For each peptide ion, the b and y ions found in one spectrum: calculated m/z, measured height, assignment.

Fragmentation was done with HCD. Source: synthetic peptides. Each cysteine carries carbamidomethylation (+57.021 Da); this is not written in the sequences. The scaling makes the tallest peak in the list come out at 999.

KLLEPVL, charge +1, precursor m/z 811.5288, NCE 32
484.313;999 "b4"
328.223;859 "y3"
680.434;260 "b6"
231.170;240 "y2"
355.270;200 "b3"
457.266;130 "y4"
242.186;100 "b2"
581.366;90 "b5"

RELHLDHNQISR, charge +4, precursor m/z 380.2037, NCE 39
175.119;999 "y1"
262.151;629 "y2"
286.151;370 "b2"
399.235;300 "b3"
764.405;250 "b6"
536.294;220 "b4"
375.235;200 "y3"
382.706;200 "b6++"
268.651;100 "b4++"
451.236;90 "b7++"
503.294;90 "y4"
617.337;90 "y5"
649.378;70 "b5"
339.174;60 "b8+++"
377.701;30 "y6++"
252.137;20 "y6+++"
301.159;20 "b7+++"

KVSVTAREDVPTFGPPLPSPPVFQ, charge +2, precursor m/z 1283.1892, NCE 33
587.319;999 "y5"
986.527;250 "b9"
1085.595;170 "b10"
771.404;150 "y7"
1078.593;100 "y10"
490.266;60 "y4"
792.923;50 "b15++"
841.449;50 "b16++"
897.991;50 "b17++"
1135.615;50 "y11"
294.145;40 "y2"
1487.785;40 "b14"
744.396;30 "b14++"
1136.620;30 "b22++"
1283.695;30 "b12"
1430.764;30 "b13"
147.076;20 "y1"
674.351;20 "y6"
742.457;20 "b7"
981.540;20 "y9"
871.500;10 "b8"
884.488;10 "y8"
990.033;10 "b19++"
1038.560;10 "b20++"

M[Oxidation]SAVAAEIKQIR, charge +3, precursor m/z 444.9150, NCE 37
544.357;999 "y4"
416.262;689 "y3"
657.441;639 "y5"
464.782;589 "y8++"
928.557;509 "y8"
857.520;500 "y7"
786.483;450 "y6"
429.264;410 "y7++"
175.119;330 "y1"
329.224;220 "y5++"
288.203;190 "y2"
235.075;180 "b2"
514.317;140 "y9++"
272.682;90 "y4++"
306.112;90 "b3"
393.745;90 "y6++"
549.835;30 "y10++"
1027.626;30 "y9"
405.180;20 "b4"
476.217;20 "b5"

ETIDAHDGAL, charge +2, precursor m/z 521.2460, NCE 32
698.310;999 "y7"
132.102;589 "y1"
512.246;480 "y5"
811.394;400 "y8"
583.283;360 "y6"
231.098;200 "b2"
912.442;100 "y9"
406.201;80 "y8++"
203.139;70 "y2"
839.353;70 "b8"
910.390;60 "b9"

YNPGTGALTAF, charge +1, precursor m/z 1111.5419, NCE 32
834.436;999 "y9"
661.294;250 "b7"
278.114;160 "b2"
774.378;150 "b8"
338.171;80 "y3"
875.426;80 "b9"
166.086;30 "y1"
237.123;30 "y2"
451.255;30 "y4"
533.235;30 "b5"
946.463;30 "b10"

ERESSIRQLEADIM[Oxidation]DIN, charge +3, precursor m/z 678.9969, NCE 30
895.423;999 "b15++"
707.850;639 "b12++"
764.392;470 "b13++"
133.061;260 "y1"
837.909;210 "b14++"
951.965;120 "b16++"
614.818;110 "b10++"
650.336;80 "b11++"
246.145;40 "y2"
550.296;30 "b9++"

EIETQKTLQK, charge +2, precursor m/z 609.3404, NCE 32
975.547;999 "y8"
846.504;775 "y7"
488.277;517 "y8++"
243.134;500 "b2"
617.398;482 "y5"
147.113;465 "y1"
489.303;465 "y4"
423.756;310 "y7++"
745.457;310 "y6"
544.819;293 "y9++"
275.171;224 "y2"
388.255;190 "y3"
372.177;155 "b3"
830.425;103 "b7"
943.509;86 "b8"
1071.568;86 "b9"
473.224;52 "b4"
601.283;34 "b5"
373.232;17 "y6++"

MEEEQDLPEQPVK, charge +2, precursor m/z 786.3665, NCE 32
697.388;999 "y6"
343.234;619 "y3"
261.090;519 "b2"
925.499;270 "y8"
390.133;240 "b3"
810.472;240 "y7"
147.113;200 "y1"
1053.557;130 "y9"
471.293;100 "y4"
519.176;100 "b4"
1182.600;100 "y10"
1311.643;90 "y11"
246.181;50 "y2"
600.335;50 "y5"
647.234;50 "b5"
875.345;50 "b7"
762.261;40 "b6"
349.198;30 "y6++"
527.282;20 "y9++"

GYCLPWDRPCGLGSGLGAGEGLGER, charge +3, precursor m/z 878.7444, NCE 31
1071.013;999 "y21++"
381.123;290 "b3"
845.411;170 "y9"
1127.555;150 "y22++"
871.934;140 "y18++"
717.353;90 "y7"
531.289;80 "y5"
175.119;70 "y1"
1022.487;60 "y20++"
1159.570;60 "y13"
1207.571;60 "y23++"
221.092;50 "b2"
788.390;50 "y8"
1015.517;50 "y11"
929.447;40 "y19++"
958.495;30 "y10"
1102.549;30 "y12"
1586.759;30 "y17"
361.183;20 "y3"
494.207;20 "b4"
660.331;20 "y6"
1329.676;20 "y15"
1048.467;10 "b8"

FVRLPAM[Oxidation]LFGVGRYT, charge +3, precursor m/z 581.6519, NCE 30
652.341;999 "y6"
416.231;519 "b7++"
799.410;390 "y7"
831.455;290 "b7"
684.419;250 "b6"
496.251;240 "y4"
472.773;170 "b8++"
944.539;160 "b8"
595.320;140 "y5"
912.494;120 "y8"
342.713;70 "b6++"
400.208;50 "y7++"
516.329;50 "b4"
748.906;40 "y13++"
307.195;30 "b5++"
403.245;30 "b3"
574.818;30 "b10++"
120.066;20 "y1"
247.144;20 "b2"
298.164;20 "y5++"
546.307;20 "b9++"
798.440;20 "y14++"
1148.629;20 "b10"
283.129;10 "y2"
439.230;10 "y3"
730.913;10 "b13++"

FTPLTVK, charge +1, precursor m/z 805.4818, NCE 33
557.366;999 "y5"
347.229;350 "y3"
147.113;130 "y1"
246.181;80 "y2"
459.260;70 "b4"
560.308;70 "b5"
460.313;50 "y4"
658.413;50 "y6"
249.123;40 "b2"
346.176;40 "b3"
659.376;40 "b6"

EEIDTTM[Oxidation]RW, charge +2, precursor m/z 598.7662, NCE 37
259.092;999 "b2"
825.356;999 "y6"
710.329;733 "y5"
609.281;555 "y4"
508.234;311 "y3"
361.198;266 "y2"
938.440;266 "y7"
205.097;67 "y1"
372.177;67 "b3"